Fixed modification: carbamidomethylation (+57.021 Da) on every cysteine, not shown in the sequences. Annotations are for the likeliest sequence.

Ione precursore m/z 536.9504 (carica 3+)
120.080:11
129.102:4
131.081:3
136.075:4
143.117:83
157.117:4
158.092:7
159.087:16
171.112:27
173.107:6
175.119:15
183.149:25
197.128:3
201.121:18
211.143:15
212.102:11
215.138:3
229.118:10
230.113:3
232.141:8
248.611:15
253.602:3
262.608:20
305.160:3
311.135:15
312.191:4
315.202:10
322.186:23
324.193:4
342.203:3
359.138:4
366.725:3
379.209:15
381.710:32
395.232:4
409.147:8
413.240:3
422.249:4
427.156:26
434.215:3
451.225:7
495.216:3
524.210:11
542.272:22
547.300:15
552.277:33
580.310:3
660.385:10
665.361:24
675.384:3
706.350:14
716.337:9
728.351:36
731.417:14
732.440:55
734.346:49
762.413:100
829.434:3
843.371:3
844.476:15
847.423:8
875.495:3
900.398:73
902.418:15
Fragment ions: 762.41 = y6; 734.35 = b7; 552.28 = y4; 381.71 = y6^2+; 427.16 = b4; 183.15 = int PL-CO; 665.36 = y5; 322.19 = y2; 262.61 = b5^2+; 175.12 = y1; 211.14 = int PL; 311.14 = b6^2+; 706.35 = a7; 120.08 = immonium F; 524.21 = b5; 716.34 = b7-H2O; 409.15 = b4-H2O; 847.42 = b8; 158.09 = y1-NH3; 451.23 = y3; 312.19 = int PLT; 875.50 = y7; 253.60 = b5-H2O^2+; 305.16 = y2-NH3; 197.13 = int LT-H2O; 215.14 = int LT
Candidate peptides:
#1 HSDSPPLIPLTEFR: high
PTMs: none; Chemical formula: C73H113N19O22; Bonds covered: 10 of 13; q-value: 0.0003; Neutral mass: 1607.829 Da; Order taken from the database: H1-S4

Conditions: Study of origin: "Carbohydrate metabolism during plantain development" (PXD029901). Sample source (organism): Musa AAB Group. Recorded for this sample: material: fruit pulp; extract: phenol extraction, ammonium acetate precipitation, tryptic digest. Proteolysis was carried out with trypsin. Instrument = Q Exactive.